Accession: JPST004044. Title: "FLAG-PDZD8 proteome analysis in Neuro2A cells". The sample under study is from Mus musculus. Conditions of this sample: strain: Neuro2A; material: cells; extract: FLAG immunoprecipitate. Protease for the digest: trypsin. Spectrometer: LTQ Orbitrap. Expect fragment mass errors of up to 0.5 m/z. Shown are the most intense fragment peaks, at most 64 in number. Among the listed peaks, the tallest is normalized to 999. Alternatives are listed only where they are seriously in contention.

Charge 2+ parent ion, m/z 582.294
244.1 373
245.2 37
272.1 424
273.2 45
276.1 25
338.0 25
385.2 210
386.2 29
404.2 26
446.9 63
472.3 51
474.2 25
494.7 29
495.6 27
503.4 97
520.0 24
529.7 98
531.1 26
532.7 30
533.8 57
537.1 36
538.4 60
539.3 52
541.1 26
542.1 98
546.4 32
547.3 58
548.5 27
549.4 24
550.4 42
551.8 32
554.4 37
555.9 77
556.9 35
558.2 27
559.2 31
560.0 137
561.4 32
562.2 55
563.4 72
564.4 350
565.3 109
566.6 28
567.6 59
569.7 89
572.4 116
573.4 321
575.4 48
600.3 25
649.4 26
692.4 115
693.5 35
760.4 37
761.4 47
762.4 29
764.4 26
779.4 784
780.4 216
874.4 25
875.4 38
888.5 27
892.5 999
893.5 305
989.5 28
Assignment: [Carbamidomethyl]-TLISQC[Carbamidomethyl]QTR
Estimated confidence: favoured
Precursor neutral mass: 1162.573 Da
Ion assignments: a2 244.1; b2 272.1; y2 276.1; b3 385.2; y3 404.2; b4 472.3; y8(2+) 503.4; y4-18 546.4; y4-17 547.3; y4-17 isotope 548.5; y4 564.4; y4 isotope 565.3; a5 572.4; parent-18(2+) 573.4; b5 600.3; y5 692.4; y5 isotope 693.5; b6 760.4; y6-18 761.4; y6 779.4; y6 isotope 780.4; y7-18 874.4; y7-17 875.4; b7 888.5; y7 892.5; y7 isotope 893.5; b8 989.5